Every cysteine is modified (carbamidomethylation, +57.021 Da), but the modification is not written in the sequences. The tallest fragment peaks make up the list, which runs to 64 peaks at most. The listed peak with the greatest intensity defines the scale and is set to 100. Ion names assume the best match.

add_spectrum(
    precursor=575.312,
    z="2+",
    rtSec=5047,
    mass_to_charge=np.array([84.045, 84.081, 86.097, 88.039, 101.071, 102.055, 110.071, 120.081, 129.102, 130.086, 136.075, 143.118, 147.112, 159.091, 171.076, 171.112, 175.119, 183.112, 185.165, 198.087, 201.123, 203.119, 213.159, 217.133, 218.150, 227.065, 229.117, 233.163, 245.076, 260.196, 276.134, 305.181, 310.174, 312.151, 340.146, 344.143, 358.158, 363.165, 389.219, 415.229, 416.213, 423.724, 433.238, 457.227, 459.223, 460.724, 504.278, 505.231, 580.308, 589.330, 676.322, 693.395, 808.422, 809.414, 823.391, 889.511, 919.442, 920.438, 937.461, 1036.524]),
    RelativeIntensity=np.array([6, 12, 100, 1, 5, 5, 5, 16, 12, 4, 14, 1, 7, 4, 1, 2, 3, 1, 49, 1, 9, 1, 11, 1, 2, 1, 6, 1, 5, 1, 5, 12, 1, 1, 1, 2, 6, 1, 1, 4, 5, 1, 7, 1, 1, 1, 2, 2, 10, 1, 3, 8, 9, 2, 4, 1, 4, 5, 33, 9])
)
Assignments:
* 86.10 = Imm-L/I
* 185.17 = a2
* 937.46 = y8
* 120.08 = Imm-F
* 305.18 = y3
* 84.08 = Imm-K-NH3
* 129.10 = y1-H2O
* 213.16 = b2
* 580.31 = y5
* 201.12 = y2-NH3
* 808.42 = y7
* 1036.52 = y9
* 693.40 = y6
* 147.11 = y1
* 433.24 = y4
* 84.05 = Imm-E-H2O
* 358.16 = int. EDL
* 229.12 = int. VE
* 102.06 = Imm-E
* 416.21 = y4-NH3
* 245.08 = int. ED
* 920.44 = y8-NH3
* 101.07 = Imm-Q
* 276.13 = int. FQ
* 919.44 = y8-H2O
* 130.09 = y1-NH3
* 415.23 = y4-H2O
* 344.14 = int. VED
* 505.23 = int. EDLF
* 218.15 = y2
* 227.07 = int. ED-H2O
* 88.04 = Imm-D
* 460.72 = y8-NH3²⁺
* 363.17 = int. FQS
* 457.23 = b4
* 389.22 = int. LFQ
Rank 1: IVEDLFQSAK
Est. probability: 99%
Chemical formula: C52H84N12O17
Calculated monoisotopic mass: 1148.6077 Da
Bond coverage: 9 of 9
From protein: SHP1 (MEDL_49319, A0A8S3TZW6)
Position in protein: 125-134
Residues whose order the peaks leave open: none

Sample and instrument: The sample derives from Mytilus edulis. Digestion enzyme: trypsin. Spectra were acquired on Q Exactive.